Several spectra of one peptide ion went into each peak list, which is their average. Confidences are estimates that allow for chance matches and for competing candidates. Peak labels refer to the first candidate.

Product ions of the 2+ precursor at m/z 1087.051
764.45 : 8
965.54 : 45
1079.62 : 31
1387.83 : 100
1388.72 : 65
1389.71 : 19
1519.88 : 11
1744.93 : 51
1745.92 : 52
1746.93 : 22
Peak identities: 965.54 y9; 1387.83 y13; 1744.93 y16; 1388.72 y13 M+1; 1745.92 y16 M+1
Best match: IESVPEMPLVISDSAESIEK
Certainty: 0.60
Other contenders: none in contention

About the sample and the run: The specimen is from Zea mays. Fragmentation technique: HCD. MS2 resolution: low (0.5 m/z tolerance).